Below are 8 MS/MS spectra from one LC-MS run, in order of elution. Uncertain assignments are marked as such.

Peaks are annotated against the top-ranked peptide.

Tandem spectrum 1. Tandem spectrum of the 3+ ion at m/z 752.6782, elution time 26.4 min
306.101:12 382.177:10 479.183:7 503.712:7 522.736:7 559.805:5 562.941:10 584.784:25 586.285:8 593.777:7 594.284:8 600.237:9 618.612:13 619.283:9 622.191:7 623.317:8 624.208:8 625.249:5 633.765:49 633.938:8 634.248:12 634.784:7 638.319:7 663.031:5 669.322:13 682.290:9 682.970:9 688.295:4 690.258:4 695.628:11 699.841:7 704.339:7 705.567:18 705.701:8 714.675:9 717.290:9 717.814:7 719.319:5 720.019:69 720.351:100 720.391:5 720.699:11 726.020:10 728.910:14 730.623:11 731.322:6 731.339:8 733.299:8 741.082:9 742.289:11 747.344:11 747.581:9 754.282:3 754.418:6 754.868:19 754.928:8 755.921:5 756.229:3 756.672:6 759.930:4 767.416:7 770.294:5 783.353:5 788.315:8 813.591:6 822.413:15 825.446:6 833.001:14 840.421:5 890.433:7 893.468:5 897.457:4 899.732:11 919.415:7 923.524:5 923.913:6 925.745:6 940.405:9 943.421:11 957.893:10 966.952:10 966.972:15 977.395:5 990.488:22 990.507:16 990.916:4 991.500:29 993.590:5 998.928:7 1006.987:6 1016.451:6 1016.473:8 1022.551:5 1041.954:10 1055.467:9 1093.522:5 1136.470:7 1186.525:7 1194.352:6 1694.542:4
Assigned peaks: y7 = 822.413, y8 = 893.468, y9 = 990.507, y10++ = 559.805, y17++ = 966.972, b10++ = 633.765, b11++ = 682.290, b12++ = 717.814, b17++ = 998.928, b18++ = 1055.467, y18-NH3++ = 1041.954, b2-H2O = 306.101, b7-H3PO4 = 783.353, b10-H3PO4++ = 584.784, b10-NH3++ = 625.249, precursor-H3PO4+++ = 720.019, precursor-H3PO4+++ isotope = 720.351
Matches:
1) RS[+79.9663]PGKC[+57.0215]DQEKPAPSFAC[+57.0215]LK [90%]
Modified residues: phosphorylation on S2, carbamidomethylation on C6 and carbamidomethylation on C17
Monoisotopic mass: 2255.0228 Da
Error: -4.5 ppm
Precursor neutral mass: 2255.013 Da

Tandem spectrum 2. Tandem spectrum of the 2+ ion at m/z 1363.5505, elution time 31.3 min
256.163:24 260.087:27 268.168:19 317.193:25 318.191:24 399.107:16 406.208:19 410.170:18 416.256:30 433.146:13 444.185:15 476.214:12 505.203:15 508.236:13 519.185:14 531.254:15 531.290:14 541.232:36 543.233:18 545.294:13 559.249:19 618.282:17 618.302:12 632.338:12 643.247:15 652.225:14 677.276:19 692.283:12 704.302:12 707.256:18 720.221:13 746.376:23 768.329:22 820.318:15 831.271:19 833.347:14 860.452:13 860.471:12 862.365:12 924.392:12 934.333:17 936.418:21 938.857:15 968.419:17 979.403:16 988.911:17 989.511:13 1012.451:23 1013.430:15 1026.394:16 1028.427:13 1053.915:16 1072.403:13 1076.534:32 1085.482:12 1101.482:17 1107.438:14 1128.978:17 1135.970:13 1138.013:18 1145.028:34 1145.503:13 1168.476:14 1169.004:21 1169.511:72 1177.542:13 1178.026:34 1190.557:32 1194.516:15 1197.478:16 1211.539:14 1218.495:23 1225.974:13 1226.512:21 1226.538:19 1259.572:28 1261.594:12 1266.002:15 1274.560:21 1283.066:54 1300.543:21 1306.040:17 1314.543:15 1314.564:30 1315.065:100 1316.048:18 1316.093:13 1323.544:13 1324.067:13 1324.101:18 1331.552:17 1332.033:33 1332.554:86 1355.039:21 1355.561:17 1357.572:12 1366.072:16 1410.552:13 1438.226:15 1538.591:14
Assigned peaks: y3 = 317.193, y4 = 416.256, y5 = 545.294, y6 = 632.338, y7 = 746.376, y11 = 1190.557, y12 = 1357.572, b5 = 444.185, b10 = 979.403, b17++ = 934.333, y12-H3PO4 = 1259.572, y21-H2O++ = 1168.476, precursor-H3PO4++ = 1314.564, precursor-CH4SO++ = 1331.552, precursor-NH3++ = 1355.039
Matches:
1) GSMPAYSGNNM[+15.9949]DKS[+79.9663]DSELNSEVAAR [65%]
2) GSMPAYSGNNM[+15.9949]DKSDS[+79.9663]ELNSEVAAR [10%]
3) GSM[+15.9949]PAYSGNNMDKS[+79.9663]DSELNSEVAAR [5%]
Too few site-determining ions to place the modification firmly.
Precursor neutral mass: 2725.086 Da

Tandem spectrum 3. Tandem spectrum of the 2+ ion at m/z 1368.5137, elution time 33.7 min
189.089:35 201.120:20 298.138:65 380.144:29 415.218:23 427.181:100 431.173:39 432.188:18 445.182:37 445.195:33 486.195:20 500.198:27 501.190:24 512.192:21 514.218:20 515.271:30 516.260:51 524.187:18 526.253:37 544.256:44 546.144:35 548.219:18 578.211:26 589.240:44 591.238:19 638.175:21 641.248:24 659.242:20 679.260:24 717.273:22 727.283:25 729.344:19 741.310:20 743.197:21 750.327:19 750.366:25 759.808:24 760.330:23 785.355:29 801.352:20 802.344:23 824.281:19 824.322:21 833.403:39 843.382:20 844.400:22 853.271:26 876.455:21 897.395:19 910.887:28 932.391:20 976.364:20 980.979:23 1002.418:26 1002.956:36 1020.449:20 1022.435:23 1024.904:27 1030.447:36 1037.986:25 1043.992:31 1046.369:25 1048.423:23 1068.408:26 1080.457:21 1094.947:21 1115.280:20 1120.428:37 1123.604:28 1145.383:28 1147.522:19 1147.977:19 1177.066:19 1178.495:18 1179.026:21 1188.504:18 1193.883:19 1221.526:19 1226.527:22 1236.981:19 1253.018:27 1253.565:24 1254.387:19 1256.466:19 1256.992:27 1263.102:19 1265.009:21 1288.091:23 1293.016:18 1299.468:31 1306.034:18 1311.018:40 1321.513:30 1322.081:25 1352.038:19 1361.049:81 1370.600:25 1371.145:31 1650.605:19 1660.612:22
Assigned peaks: y5 = 546.144, y10 = 1115.280, y24++ = 1311.018, b4 = 445.195, b5 = 544.256, b7 = 760.330, b11 = 1178.495, y11-H3PO4 = 1145.383, b3-H2O = 298.138, b4-H2O = 427.181, b5-H2O = 526.253, b8-H2O = 843.382, b22-H3PO4++ = 1147.977, a2 = 201.120
Matches:
1) DLSEVSETTESTDVKDSS[+79.9663]EASDSAS[+79.9663] [25%]
2) DLSEVSETTESTDVKDS[+79.9663]SEASDSAS[+79.9663] [20%]
3) DLSEVSETTES[+79.9663]TDVKDSSEASDSAS[+79.9663] [10%]
4) DLSEVSETTESTDVKDSSEAS[+79.9663]DSAS[+79.9663] [5%]
Too few site-determining ions to place the modification firmly.
Precursor neutral mass: 2735.013 Da

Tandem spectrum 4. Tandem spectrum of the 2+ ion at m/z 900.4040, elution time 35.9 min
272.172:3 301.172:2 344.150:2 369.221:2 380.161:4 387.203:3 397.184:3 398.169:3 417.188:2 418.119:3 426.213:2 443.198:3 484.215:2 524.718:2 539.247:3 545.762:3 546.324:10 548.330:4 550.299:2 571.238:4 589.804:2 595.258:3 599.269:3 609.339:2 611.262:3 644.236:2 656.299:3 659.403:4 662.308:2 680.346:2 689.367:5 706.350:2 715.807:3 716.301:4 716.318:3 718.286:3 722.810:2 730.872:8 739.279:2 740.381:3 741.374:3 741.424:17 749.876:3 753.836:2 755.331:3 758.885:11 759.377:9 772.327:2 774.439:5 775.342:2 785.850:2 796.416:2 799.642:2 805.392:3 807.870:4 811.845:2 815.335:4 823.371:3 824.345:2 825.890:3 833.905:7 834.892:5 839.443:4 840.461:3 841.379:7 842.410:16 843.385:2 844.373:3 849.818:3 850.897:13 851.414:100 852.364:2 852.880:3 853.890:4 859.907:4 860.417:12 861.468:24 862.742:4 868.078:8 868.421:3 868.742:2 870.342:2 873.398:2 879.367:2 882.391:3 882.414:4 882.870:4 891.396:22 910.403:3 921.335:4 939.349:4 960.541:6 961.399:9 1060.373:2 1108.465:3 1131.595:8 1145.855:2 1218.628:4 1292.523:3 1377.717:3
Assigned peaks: y5 = 546.324, y6 = 659.403, y7 = 774.439, y8 = 861.468, y9 = 960.541, y11 = 1131.595, y12 = 1218.628, y16++ = 807.870, b4 = 344.150, b10 = 939.349, y16-H3PO4++ = 758.885, b5-H2O = 397.184, b5-NH3 = 398.169, b6-H3PO4 = 484.215, b7-H3PO4 = 571.238, b10-H3PO4 = 841.379, b10-H2O = 921.335, precursor-H3PO4++ = 851.414, precursor-H2O++ = 891.396
Matches:
1) GQGTAS[+79.9663]SGNVSDLAQTVK [75%]
2) GQGT[+79.9663]ASSGNVSDLAQTVK [20%]
Too few site-determining ions to place the modification firmly.
Precursor neutral mass: 1798.793 Da

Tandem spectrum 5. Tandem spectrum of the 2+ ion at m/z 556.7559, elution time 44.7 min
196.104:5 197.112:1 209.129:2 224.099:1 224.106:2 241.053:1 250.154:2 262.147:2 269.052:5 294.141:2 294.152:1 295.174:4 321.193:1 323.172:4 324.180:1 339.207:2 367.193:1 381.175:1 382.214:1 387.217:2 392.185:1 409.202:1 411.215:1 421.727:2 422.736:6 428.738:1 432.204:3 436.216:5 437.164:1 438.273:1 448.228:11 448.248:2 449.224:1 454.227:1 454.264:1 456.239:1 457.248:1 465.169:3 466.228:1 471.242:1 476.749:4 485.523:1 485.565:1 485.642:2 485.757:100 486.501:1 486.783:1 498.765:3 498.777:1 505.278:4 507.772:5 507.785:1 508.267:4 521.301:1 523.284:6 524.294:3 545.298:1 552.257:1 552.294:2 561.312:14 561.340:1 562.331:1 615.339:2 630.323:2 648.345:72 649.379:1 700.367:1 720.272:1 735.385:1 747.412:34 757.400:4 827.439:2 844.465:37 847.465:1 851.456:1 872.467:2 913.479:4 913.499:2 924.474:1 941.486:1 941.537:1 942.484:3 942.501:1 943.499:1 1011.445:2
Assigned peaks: y2 = 262.147, y3 = 448.228, y4 = 561.312, y5 = 648.345, y6 = 747.412, y7 = 844.465, y7++ = 422.736, b2 = 269.052, b4 = 465.169, y7-NH3 = 827.439, y8-H3PO4++ = 457.248, b4-H3PO4 = 367.193, b5-H3PO4 = 454.227, precursor-H3PO4++ = 507.772
Matches:
1) TS[+79.9663]PVSLWSR [98%]
Modified residues: phosphorylation on S2
Monoisotopic mass: 1111.5063 Da
Error: -8.2 ppm
Precursor neutral mass: 1111.497 Da

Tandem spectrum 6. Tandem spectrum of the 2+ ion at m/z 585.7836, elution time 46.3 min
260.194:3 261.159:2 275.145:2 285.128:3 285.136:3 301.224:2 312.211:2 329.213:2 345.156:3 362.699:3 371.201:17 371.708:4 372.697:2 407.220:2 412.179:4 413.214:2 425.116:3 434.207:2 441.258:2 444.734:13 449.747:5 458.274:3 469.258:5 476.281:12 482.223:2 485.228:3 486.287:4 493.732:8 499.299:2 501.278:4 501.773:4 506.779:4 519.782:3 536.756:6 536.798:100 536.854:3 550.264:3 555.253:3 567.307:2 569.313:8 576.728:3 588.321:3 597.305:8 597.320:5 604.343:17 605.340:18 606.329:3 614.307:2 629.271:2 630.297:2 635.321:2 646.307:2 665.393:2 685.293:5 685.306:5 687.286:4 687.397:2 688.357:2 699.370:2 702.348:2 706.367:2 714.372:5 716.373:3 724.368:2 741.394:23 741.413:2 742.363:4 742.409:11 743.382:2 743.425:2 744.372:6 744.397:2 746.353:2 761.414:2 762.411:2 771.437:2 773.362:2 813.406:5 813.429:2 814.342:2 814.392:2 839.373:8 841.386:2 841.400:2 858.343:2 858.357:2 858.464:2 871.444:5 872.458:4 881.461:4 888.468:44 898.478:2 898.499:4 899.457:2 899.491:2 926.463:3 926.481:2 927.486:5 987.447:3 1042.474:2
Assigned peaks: y2 = 260.194, y6 = 839.373, y7++ = 493.732, y8++ = 550.264, b4 = 469.258, b5 = 597.320, b6 = 744.372, b6++ = 372.697, y3-H3PO4 = 329.213, y4-H3PO4 = 476.281, y5-H3PO4 = 604.343, y5-NH3 = 685.293, y6-H3PO4 = 741.413, y6-H3PO4++ = 371.201, y7-H3PO4 = 888.468, y7-H3PO4++ = 444.734, y8-H3PO4++ = 501.278, b7-H3PO4 = 813.406, b8-H3PO4 = 926.481, a4 = 441.258, precursor-H3PO4++ = 536.798, internal LF = 261.159, internal FH = 285.136
Matches:
1) ALFHQFS[+79.9663]LK [99%]
Modified residues: phosphorylation on S7
Monoisotopic mass: 1169.5634 Da
Error: -9.2 ppm
Precursor neutral mass: 1169.553 Da

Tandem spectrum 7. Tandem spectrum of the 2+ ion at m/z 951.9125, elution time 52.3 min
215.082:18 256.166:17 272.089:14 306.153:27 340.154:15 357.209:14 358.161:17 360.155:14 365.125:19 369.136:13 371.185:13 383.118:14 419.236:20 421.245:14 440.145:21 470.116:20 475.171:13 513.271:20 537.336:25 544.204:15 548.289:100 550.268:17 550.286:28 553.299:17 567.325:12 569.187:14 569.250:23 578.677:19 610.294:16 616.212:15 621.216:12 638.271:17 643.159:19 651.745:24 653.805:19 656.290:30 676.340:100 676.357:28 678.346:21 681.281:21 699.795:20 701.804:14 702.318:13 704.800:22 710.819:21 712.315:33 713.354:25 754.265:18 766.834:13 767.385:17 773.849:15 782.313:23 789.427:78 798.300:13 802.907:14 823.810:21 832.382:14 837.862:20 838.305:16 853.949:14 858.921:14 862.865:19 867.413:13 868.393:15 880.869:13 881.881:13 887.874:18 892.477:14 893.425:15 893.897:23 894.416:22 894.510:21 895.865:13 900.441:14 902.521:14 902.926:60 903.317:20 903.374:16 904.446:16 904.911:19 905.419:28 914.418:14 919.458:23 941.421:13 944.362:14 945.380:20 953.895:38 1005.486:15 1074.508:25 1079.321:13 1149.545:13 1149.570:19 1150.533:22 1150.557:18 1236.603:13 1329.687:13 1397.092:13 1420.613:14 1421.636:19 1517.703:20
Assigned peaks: y3 = 419.236, y4 = 548.289, y5 = 676.340, y6 = 789.427, y8 = 1005.486, y10 = 1149.545, y11 = 1236.603, y15++ = 880.869, b3 = 256.166, b7 = 754.265, y9-H2O = 1074.508, y11-NH3++ = 610.294, y13-H3PO4 = 1420.613, y13-H3PO4++ = 710.819, y16-H3PO4++ = 867.413, b6-H3PO4 = 569.250, b7-H3PO4 = 656.290, precursor-H3PO4++ = 902.926, internal LED = 358.161, y10 isotope = 1150.557
Matches:
1) AALEDS[+79.9663]SGSSELQEIMR [90%]
2) AALEDSS[+79.9663]GSSELQEIMR [5%]
Too few site-determining ions to place the modification firmly.
Modified residues: phosphorylation on S6
Monoisotopic mass: 1901.8078 Da
Error: +1.4 ppm
Precursor neutral mass: 1901.810 Da

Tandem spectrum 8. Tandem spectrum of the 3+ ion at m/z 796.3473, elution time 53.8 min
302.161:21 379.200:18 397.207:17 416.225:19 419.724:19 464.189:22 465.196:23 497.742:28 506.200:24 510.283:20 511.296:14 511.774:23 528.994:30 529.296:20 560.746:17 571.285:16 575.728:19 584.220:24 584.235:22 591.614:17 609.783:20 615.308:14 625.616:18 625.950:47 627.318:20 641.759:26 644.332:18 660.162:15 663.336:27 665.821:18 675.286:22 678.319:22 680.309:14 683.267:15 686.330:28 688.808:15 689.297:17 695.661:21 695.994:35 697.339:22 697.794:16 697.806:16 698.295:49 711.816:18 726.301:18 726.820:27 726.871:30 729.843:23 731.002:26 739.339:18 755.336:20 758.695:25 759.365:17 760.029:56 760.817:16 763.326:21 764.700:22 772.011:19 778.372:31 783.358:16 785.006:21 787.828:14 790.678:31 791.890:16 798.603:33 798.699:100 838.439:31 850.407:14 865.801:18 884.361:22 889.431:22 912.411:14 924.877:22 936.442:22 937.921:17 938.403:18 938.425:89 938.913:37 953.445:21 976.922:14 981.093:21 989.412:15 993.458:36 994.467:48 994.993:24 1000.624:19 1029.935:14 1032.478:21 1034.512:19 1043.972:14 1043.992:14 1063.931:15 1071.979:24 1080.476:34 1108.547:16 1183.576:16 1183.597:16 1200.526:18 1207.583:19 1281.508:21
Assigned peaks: y6 = 778.372, y8 = 936.442, y9 = 993.458, b11++ = 584.235, b12 = 1281.508, b13++ = 697.806, b14++ = 726.301, b18++ = 912.411, b19++ = 976.922, y5-CH4SO = 615.308, y20-NH3++ = 1063.931, b11-NH3++ = 575.728, b13-H2O++ = 688.808, b13-NH3++ = 689.297, b15-H2O++ = 760.817, precursor-NH3+++ = 790.678
Matches:
1) RSSDPLGDT[+79.9663]ASNLGSAVDELM[+15.9949]R [35%]
2) RSSDPLGDTAS[+79.9663]NLGSAVDELM[+15.9949]R [25%]
3) RSS[+79.9663]DPLGDTASNLGSAVDELM[+15.9949]R [15%]
4) RS[+79.9663]SDPLGDTASNLGSAVDELM[+15.9949]R [10%]
Too few site-determining ions to place the modification firmly.
Precursor neutral mass: 2386.020 Da

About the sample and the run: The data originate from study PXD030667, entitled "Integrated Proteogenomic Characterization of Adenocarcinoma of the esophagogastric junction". Species of origin: Homo sapiens. The proteins were cleaved with trypsin. The peptides were measured on autoflex.